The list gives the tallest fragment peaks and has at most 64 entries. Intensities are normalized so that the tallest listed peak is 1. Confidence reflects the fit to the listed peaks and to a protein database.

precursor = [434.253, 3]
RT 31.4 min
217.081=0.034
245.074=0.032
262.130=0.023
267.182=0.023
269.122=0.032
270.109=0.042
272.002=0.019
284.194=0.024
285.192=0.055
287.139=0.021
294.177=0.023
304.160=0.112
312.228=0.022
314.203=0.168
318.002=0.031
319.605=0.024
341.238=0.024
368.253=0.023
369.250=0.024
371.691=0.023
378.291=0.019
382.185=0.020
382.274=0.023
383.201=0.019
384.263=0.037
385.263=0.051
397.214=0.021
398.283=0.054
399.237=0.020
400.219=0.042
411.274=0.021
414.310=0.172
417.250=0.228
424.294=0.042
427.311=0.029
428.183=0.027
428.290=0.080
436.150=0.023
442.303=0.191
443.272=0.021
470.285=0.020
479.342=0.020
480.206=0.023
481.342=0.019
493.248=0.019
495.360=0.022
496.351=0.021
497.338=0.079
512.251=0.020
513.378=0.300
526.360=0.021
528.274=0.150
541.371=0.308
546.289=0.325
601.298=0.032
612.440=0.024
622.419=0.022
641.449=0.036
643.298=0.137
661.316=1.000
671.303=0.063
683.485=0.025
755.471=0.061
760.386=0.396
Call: KTVIVVDELER
How sure: 0.99
Chemical formula: C57H101N15O19 | Monoisotopic mass: 1299.7398 Da | Intensity explained: 70% | Backbone bonds with an ion: 6 of 10 | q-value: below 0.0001 | Source protein: 2-oxoacid ferredoxin oxidoreductase Vor (vor, A0A0H3CCR2) | Protein positions: 560-570
Fragment assignments: 304.160 [y2], 417.250 [y3], 546.289 [y4], 661.316 [y5], 760.386 [y6], 442.303 [b4], 541.371 [b5], 755.471 [b7], 287.139 [y2-NH3], 399.237 [y3-H2O], 400.219 [y3-NH3], 528.274 [y4-H2O], 643.298 [y5-H2O], 371.691 [y6-H2O++], 424.294 [b4-H2O], 414.310 [a4], 513.378 [a5], 312.228 [VIV internal]

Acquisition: The material is from Caulobacter vibrioides NA1000. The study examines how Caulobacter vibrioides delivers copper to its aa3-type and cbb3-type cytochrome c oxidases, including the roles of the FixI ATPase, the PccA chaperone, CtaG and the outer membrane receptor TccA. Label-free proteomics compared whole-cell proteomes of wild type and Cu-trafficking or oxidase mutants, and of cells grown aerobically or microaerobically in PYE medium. Experimental condition: strain: NA1000; material: whole cells. The protease here was trypsin. Mass spectrometer used: timsTOF Pro.